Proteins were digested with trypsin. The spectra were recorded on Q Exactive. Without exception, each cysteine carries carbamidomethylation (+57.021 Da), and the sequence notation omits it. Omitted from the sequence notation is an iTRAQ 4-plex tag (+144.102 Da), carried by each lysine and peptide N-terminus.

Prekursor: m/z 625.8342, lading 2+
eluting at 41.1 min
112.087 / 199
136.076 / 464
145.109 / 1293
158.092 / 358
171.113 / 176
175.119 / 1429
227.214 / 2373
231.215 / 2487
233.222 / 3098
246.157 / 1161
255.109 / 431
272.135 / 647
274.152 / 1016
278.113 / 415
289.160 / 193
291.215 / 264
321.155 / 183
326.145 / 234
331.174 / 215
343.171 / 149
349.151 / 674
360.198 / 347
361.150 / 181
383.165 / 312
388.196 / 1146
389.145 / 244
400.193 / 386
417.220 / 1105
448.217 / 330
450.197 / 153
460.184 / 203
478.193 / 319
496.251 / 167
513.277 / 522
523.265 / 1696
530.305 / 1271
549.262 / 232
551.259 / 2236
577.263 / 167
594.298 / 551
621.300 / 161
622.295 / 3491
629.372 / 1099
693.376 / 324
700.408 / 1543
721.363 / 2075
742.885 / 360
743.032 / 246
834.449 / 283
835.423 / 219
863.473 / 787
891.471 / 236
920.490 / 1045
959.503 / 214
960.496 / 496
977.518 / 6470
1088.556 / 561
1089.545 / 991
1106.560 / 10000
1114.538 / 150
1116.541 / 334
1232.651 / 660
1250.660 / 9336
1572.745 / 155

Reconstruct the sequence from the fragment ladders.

Given a precursor m/z of 625.8342 and a charge of 2+, the neutral mass equals 1249.654 Da.

y-ion series, C-terminus onward, starting at 19.018 (water plus a proton):
y1 175.119: +156.101 = R
y2 289.160: +114.041 = N
y3 360.198: +71.038 = A
y4 417.220: +57.022 = G
y5 530.305: +113.085 = L/I
y6 629.372: +99.067 = V
y7 700.408: +71.036 = A
y8 863.473: +163.065 = Y
y9 920.490: +57.017 = G
y10 977.518: +57.028 = G
Last y ion to whole peptide (MH+): 273.14 = E with the terminal +144.10

We read the b series from the N-terminus, starting from a proton (1.007):
b1 274.152: +273.145 = E with the terminal +144.10
b2 331.174: +57.022 = G
b3 388.196: +57.022 = G
b4 551.259: +163.063 = Y
b5 622.295: +71.036 = A
b6 721.363: +99.068 = V
b7 834.449: +113.086 = L/I
b8 891.471: +57.022 = G
Interval from the last b ion to the full peptide (MH+ less H2O): 341.18 = an open gap

Matched to EGGYAVLGANR, 1249.654 Da calc. Caveat: nothing in these steps tells L from I.

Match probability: 99%
Ion assignments: R-NH3 immonium at 112.09, Y immonium at 136.08, intact tag at 145.11, y_1-NH3 at 158.09, int(AV) at 171.11, y_1 at 175.12, a_1 at 246.16, y_2-NH3 at 272.14, b_1 at 274.15, int(GGY) at 278.11, y_2 at 289.16, b_2 at 331.17, y_3-NH3 at 343.17, int(GGYA) at 349.15, y_3 at 360.20, b_3 at 388.20, y_4-NH3 at 400.19, y_4 at 417.22, y_5-NH3 at 513.28, a_4 at 523.27, y_5 at 530.31, b_4 at 551.26, a_5 at 594.30, b_5 at 622.30, y_6 at 629.37, y_7 at 700.41, b_6 at 721.36, b_7 at 834.45, y_8 at 863.47, b_8 at 891.47, y_9 at 920.49, y_10-NH3 at 960.50, y_10 at 977.52, precursor at 1250.66